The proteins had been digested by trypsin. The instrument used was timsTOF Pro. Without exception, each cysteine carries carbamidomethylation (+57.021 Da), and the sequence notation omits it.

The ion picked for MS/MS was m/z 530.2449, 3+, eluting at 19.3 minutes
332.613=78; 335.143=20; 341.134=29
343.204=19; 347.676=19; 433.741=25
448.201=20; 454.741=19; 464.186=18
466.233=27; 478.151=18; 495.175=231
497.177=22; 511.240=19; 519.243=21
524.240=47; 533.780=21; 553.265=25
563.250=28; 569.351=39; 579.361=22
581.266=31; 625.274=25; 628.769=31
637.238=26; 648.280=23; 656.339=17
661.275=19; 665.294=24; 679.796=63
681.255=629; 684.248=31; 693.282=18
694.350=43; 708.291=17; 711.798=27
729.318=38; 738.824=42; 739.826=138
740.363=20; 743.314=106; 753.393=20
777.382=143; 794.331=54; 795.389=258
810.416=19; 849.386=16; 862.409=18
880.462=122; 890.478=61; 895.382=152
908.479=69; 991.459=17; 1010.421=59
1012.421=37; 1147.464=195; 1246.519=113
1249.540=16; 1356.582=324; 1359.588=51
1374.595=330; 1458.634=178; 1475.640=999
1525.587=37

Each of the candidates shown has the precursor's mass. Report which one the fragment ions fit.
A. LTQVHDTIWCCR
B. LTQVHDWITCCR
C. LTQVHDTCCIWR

Answer: A

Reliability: 99%
Matched peaks: y11+ 1475.640 | y4+ 681.255 | y10+ 1374.595 | y10-H2O+ 1356.582 | b7+ 795.389 | y3+ 495.175 | y8+ 1147.464 | y11-NH3+ 1458.634 | y6+ 895.382 | b7-H2O+ 777.382 | y9+ 1246.519 | y4-NH3++ 332.613 | b8+ 908.479 | b8-H2O+ 890.478 | y7+ 1010.421 | y5+ 794.331 | parent-H2O+++ 524.240 | b6+ 694.350 | y11-H2O++ 729.318 | y4++ 341.134 | y2+ 335.143 | y6++ 448.201 | b8++ 454.741 | b6++ 347.676 | y3-NH3+ 478.151